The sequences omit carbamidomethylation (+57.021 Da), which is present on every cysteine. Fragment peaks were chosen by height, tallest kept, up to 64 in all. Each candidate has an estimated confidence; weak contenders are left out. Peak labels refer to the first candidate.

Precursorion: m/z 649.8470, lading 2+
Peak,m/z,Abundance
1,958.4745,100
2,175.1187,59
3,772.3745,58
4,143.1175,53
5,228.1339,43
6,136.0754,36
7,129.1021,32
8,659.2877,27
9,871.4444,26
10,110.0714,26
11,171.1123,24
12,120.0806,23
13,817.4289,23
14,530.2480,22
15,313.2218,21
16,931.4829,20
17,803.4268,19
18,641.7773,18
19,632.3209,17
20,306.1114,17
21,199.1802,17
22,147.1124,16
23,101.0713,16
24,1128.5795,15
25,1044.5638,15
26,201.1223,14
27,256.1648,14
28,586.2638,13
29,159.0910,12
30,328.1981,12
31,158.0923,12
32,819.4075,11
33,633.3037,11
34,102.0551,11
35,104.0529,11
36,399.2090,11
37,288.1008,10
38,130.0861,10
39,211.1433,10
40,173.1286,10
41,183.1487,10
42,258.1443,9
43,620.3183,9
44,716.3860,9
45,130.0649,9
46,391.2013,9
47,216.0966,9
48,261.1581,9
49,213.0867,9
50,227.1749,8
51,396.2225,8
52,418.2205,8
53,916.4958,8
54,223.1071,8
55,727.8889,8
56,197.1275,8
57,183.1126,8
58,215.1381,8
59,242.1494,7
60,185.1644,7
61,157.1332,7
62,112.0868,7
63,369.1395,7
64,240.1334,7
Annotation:
| m/z | ion |
|---|---|
| 175.1187 | y(1) |
| 399.2090 | y(3) |
| 530.2480 | y(4) |
| 659.2877 | y(5) |
| 772.3745 | y(6) |
| 871.4444 | y(7) |
| 958.4745 | y(8) |
| 1128.5795 | y(10) |
| 171.1123 | b(2) |
| 228.1339 | b(3) |
| 158.0923 | y(1)-NH3 |
| 143.1175 | a(2) |
| 173.1286 | IS-CO internal |
| 183.1126 | IS-H2O internal |
| 201.1223 | IS internal |
| 240.1334 | GIS-H2O internal |
| 258.1443 | GIS internal |
| 102.0551 | imm(E) |
| 104.0529 | imm(M) |
| 110.0714 | imm(H) |
| 112.0868 | imm(R-NH3) |
Shortlist:
1. GLGISVLEMSHR (confidence 99%)
PTMs: none
Molecular formula: C55H95N17O17S
Theoretical neutral mass: 1297.6813 Da
Error: -1.4 ppm
Intensity explained: 50%
Cleavages seen: 9 of 11
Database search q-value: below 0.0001
Protein match: Phosphoserine aminotransferase (Psat1, Q99K85)
Residues: 34-45
Order not shown by the fragments: G1-L2, S10-H11
Further peaks fit a co-eluting peptide: AAILQTEVDALR/2 at m/z 650.37, with b(3) 256.1648, y(7) 803.4268, y(8) 931.4829, y(9) 1044.5638

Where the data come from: The sample originates from Mus musculus. The sample: material: whole brain; genotype: wild type (Grb2 fl/fl control). For digestion, trypsin was used. Tandem mass spectra were obtained on Q Exactive Plus by means of HCD fragmentation.